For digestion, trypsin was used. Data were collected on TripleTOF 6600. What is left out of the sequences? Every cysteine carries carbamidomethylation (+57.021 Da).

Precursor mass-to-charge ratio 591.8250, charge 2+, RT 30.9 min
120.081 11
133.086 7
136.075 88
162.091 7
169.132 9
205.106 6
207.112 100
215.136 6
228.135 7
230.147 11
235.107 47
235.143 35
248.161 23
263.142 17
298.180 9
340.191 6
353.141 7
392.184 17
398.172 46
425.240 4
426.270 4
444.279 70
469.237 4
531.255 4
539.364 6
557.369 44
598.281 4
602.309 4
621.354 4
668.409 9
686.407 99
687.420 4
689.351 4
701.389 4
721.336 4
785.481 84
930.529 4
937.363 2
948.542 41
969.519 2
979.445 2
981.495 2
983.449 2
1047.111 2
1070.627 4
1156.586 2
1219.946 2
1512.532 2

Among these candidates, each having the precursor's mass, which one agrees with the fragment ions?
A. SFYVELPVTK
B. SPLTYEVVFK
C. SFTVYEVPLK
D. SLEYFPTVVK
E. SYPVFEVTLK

SFYVELPVTK (A).

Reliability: 99%
Explained peaks:
m/z 120.081: imm(F)
m/z 136.075: imm(Y)
m/z 207.112: a2
m/z 230.147: y2-H2O
m/z 235.107: b2
m/z 235.143: internal-YV-CO
m/z 248.161: y2
m/z 263.142: internal-YV
m/z 392.184: internal-YVE
m/z 398.172: b3
m/z 426.270: y4-H2O
m/z 444.279: y4
m/z 539.364: y5-H2O
m/z 557.369: y5
m/z 668.409: y6-H2O
m/z 686.407: y6
m/z 785.481: y7
m/z 930.529: y8-H2O
m/z 948.542: y8